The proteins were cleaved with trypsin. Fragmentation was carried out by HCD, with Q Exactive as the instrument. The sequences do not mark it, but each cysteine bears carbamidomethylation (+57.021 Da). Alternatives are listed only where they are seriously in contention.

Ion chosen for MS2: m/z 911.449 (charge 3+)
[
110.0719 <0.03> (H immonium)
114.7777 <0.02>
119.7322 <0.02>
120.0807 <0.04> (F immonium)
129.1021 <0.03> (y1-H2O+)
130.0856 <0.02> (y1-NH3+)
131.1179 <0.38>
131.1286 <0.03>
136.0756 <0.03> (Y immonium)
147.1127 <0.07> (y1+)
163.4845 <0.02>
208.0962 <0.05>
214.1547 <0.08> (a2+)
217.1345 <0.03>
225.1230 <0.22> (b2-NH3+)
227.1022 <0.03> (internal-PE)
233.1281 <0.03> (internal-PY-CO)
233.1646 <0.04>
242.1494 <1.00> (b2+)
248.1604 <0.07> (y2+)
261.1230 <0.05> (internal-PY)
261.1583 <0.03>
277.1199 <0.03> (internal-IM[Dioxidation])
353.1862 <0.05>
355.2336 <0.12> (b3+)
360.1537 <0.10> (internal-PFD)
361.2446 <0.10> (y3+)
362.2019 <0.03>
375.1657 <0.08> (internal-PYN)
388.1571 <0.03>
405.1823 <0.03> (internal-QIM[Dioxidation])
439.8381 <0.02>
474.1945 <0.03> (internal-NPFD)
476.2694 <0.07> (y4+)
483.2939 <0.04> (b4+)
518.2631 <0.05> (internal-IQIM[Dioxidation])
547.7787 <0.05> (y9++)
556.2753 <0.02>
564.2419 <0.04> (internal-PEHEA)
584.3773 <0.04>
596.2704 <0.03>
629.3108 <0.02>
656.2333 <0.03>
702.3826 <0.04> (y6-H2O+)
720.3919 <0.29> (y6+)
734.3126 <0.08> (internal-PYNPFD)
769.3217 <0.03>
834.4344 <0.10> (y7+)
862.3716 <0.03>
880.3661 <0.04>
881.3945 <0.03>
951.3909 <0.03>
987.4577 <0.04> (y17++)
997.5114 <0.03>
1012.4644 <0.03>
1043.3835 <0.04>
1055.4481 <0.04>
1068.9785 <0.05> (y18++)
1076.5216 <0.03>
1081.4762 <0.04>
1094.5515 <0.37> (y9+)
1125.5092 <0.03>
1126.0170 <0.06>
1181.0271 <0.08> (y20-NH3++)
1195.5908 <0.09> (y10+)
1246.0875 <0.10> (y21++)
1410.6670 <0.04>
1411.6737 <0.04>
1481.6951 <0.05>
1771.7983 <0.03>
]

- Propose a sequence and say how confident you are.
  LQIQIM[Dioxidation]PEHEASQTPYNPFDLTK, probability 0.90

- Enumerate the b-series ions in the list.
  b2, b3 and b4.

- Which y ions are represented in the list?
  y1, y2, y3, y4, y6, y7, y9, y10, y17, y18 and y21.

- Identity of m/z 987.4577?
  m/z 987.4577 is labelled y17++, which refers to the last 17 residues (PEHEASQTPYNPFDLTK), charge 2+.

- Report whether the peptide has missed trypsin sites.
  Count: 0.